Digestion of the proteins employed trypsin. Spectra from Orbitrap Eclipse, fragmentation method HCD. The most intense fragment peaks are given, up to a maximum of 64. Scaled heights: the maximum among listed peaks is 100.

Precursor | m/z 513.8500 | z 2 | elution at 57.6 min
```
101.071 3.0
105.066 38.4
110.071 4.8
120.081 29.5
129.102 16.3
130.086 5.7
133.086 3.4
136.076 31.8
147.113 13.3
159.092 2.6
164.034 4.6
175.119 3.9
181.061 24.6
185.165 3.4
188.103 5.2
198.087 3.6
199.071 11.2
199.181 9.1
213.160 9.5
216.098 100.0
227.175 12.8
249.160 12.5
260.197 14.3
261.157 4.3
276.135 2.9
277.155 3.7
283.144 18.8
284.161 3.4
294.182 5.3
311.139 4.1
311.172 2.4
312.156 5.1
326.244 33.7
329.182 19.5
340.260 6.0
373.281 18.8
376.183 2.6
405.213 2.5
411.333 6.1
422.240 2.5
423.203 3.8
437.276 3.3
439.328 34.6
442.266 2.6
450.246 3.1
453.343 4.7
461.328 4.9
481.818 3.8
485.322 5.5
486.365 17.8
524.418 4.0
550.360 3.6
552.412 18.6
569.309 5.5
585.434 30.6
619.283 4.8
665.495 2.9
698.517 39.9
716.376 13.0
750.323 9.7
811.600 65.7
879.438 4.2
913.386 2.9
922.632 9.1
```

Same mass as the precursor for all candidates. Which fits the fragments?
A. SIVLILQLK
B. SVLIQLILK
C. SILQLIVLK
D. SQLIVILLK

Option: D; peptide: SQLIVILLK.

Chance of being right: 99%
Assigned peaks: 147.113 y1 +K | 260.197 y2 +L | 373.281 y3 +L | 486.365 y4 +I | 585.434 y5 +V | 698.517 y6 +I | 811.600 y7 +L | 216.098 b2 +SQ | 329.182 b3 +L | 442.266 b4 +I | 129.102 y1-H2O | 130.086 y1-NH3 | 922.632 y8-NH3 | 198.087 b2-H2O | 199.071 b2-NH3 | 311.172 b3-H2O | 312.156 b3-NH3 | 188.103 a2 | 185.165 internal IV-CO | 199.181 internal LI-CO | 213.160 internal IV | 227.175 internal LI | 326.244 internal LIV | 340.260 internal ILL | 439.328 internal LIVI | 101.071 immonium Q